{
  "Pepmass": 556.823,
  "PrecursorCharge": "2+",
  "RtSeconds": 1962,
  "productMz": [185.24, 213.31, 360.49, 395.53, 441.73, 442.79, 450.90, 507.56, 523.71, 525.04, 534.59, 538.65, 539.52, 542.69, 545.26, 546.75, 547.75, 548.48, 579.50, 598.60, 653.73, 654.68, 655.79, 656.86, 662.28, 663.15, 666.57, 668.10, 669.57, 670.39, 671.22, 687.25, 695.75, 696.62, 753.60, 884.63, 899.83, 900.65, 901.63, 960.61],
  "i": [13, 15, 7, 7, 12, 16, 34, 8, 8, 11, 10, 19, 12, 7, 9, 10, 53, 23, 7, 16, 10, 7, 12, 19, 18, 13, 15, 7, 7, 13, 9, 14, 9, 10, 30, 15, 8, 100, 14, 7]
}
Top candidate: VLFSSNGGVVK(+6) (99%)
Modified residues: a heavy SILAC label on K11
Monoisotopic mass: 1111.6333 Da
Bond coverage: 6 of 10
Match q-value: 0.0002
From protein: Polypyrimidine tract-binding protein 1 (PTBP1, P26599)
Residues: 498-508
Precursor neutral mass: 1111.631 Da
Residues whose order the peaks leave open: N6-V10
Fragment ions: 185.24 a2; 213.31 b2; 360.49 b3; 450.90 y9²⁺; 507.56 y10²⁺; 547.75 prec-H2O²⁺; 579.50 y6; 666.57 y7; 753.60 y8; 900.65 y9; 901.63 y9 13C; 960.61 b10

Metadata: Organism: Homo sapiens. The sample: strain: HCT116; material: cells; treatment: anti-FLAG immunoprecipitation (iChIP of p16INK4A locus). Cleaved with trypsin. Fragmentation: CID; instrument: LTQ Orbitrap Velos. Low-resolution MS/MS; allow 0.5 m/z on fragment masses.